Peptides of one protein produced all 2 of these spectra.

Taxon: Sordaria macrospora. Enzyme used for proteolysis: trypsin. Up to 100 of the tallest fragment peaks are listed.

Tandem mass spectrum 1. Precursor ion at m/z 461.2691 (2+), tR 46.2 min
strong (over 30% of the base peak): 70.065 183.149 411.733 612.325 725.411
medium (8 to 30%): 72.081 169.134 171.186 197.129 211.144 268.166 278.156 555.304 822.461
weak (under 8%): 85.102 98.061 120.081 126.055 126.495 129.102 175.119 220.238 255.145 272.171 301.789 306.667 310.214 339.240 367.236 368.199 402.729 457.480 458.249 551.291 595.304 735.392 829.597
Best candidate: VPLGPWPR (prob. 99%)
Peak annotations:
ion	m/z
y(1) +R	175.119
y(2) +P	272.171
y(3) +W	458.249
y(4) +P	555.304
y(4)++	278.156
y(5) +G	612.325
y(5)++	306.667
y(6) +L	725.411
y(7) +P	822.461
y(7)++	411.733
b(2) +VP	197.129
b(3) +L	310.214
b(4) +G	367.236
y(2)-NH3	255.145
y(5)-NH3	595.304
a(2)	169.134
a(4)	339.240
PL-CO internal	183.149
PL internal	211.144
PLG internal	268.166
Imm-P	70.065
Imm-V	72.081

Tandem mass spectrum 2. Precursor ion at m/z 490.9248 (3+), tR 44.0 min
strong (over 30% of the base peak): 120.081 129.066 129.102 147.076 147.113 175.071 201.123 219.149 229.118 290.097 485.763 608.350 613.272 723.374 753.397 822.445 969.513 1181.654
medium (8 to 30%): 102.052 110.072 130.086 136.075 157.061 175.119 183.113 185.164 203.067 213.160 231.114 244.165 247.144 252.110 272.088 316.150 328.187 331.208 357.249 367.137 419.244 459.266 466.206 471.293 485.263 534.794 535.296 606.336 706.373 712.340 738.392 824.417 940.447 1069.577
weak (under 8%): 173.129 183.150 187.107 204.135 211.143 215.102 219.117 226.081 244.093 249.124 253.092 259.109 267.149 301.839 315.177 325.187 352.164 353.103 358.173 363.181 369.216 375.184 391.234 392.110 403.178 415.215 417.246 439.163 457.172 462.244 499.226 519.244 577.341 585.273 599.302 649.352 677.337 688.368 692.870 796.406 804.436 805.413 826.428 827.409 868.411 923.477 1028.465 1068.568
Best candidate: SSDLVFVDHNPIK (prob. 99%)
Peak annotations:
ion	m/z
y(1) +K	147.113
y(3) +PI	357.249
y(4) +N	471.293
y(5) +H	608.350
y(6) +D	723.374
y(7) +V	822.445
y(8) +F	969.513
y(8)++	485.263
y(9)++ +V	534.794
y(10) +L	1181.654
b(2) +SS	175.071
b(3) +D	290.097
b(4) +L	403.178
y(1)-H2O	129.102
y(1)-NH3	130.086
y(7)-H2O	804.436
y(7)-NH3	805.413
b(2)-H2O	157.061
b(3)-H2O	272.088
a(2)	147.076
a(4)	375.184
PI-CO internal	183.150
LV-CO internal	185.164
VD-CO internal	187.107
DL-CO internal	201.123
SD internal	203.067
PI internal	211.143
LV internal	213.160
VD internal	215.102
VF-CO internal	219.149
DL internal	229.118
VF internal	247.144
HN internal	252.110
DH internal	253.092
SDL internal	316.150
NPI internal	325.187
DLV internal	328.187
DHN internal	367.137
SDLV internal	415.215
HNPI internal	462.244
VDHN internal	466.206
FVDH internal	499.226
Imm-H	110.072
Imm-F	120.081

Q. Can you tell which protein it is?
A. S-adenosyl-L-methionine-dependent methyltransferase (SMACR_07718, A0A8S8ZH64).

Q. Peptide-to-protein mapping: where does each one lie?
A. SSDLVFVDHNPIK (7-19), VPLGPWPR (304-311).

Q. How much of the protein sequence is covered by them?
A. 5% of the protein: 21 of 387 residues.